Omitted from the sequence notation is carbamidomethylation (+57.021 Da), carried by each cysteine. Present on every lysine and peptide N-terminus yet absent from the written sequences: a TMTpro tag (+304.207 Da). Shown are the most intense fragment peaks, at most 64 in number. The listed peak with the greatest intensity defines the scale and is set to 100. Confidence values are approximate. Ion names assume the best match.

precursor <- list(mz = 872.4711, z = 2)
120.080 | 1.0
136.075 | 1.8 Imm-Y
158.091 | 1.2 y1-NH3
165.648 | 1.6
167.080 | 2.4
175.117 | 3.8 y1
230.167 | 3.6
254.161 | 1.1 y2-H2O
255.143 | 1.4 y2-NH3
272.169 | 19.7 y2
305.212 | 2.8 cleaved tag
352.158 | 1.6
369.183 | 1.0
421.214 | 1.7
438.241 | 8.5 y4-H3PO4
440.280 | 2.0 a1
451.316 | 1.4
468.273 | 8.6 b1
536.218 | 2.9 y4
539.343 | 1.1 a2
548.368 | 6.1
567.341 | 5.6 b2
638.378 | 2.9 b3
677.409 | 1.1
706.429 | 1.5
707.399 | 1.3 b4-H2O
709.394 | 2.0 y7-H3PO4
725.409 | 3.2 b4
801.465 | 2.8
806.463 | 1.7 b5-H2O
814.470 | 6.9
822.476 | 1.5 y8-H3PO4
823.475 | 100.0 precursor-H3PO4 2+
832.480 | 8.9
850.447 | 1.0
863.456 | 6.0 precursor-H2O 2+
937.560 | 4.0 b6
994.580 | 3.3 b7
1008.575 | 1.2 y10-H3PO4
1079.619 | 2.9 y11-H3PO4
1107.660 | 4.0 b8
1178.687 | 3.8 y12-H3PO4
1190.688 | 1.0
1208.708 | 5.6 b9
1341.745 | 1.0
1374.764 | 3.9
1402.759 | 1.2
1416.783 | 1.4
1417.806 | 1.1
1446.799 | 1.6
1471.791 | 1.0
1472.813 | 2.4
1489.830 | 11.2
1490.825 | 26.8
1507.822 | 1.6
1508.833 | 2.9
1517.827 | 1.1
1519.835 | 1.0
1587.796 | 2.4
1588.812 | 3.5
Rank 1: YVASVLGLTPS[+79.9663]PR, 99%
PTMs: phosphorylation on S11; Formula: C70[13C]7H128N17[15N]2O24P; Monoisotopic mass: 1742.9293 Da; Matched intensity: 65%; Cleavages seen: 10 of 12; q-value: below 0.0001; Measured neutral mass: 1742.928 Da

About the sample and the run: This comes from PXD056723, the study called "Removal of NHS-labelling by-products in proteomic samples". Species in the dataset: Homo sapiens and Bos taurus. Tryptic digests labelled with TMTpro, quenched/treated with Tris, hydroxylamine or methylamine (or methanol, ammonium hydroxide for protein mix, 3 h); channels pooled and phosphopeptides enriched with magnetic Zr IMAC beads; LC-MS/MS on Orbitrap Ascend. Experimental condition: strain: Expi293; material: cell line tryptic peptides; treatment: pooled quench conditions; extract: phosphopeptide enriched (Zr IMAC); pooled channels: Tris, hydroxylamine, methylamine quench. Digestion enzyme: trypsin. Tandem mass spectra were obtained on Orbitrap Ascend by means of HCD fragmentation.